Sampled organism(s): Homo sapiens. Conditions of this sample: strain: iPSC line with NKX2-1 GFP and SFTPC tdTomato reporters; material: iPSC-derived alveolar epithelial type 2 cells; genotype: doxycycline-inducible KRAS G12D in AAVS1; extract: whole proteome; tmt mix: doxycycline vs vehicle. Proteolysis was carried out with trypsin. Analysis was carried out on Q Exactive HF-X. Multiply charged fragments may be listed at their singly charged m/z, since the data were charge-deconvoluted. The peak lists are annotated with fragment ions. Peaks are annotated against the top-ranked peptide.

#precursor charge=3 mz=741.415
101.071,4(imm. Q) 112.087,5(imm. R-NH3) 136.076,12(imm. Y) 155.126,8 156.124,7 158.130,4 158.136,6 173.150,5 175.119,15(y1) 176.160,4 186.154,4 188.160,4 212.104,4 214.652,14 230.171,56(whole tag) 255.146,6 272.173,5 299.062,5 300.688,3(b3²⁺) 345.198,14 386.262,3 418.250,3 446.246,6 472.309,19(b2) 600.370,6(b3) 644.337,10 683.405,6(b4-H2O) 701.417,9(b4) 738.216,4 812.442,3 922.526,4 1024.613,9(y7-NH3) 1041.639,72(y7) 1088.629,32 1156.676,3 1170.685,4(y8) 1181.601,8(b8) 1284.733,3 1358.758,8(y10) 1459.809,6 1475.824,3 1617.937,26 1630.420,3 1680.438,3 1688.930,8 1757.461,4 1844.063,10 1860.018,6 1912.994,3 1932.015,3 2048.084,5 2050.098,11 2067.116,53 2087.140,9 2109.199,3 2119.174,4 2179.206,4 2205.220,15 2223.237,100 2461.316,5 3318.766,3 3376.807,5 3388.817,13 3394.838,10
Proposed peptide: NK(tmt)QTYSTEPNNLK(tmt)AR
How sure: very strong
Other contenders: none
Mods: a TMT 6/10/11-plex tag on K2 and a TMT 6/10/11-plex tag on K13
Chemical formula: C90[13C]8H162N26[15N]2O30
Theoretical neutral mass: 2221.2221 Da
Matched intensity: 33%
Cleavages seen: 7 of 14
Order taken from the database: N1-K2, S6-T7, P9-A14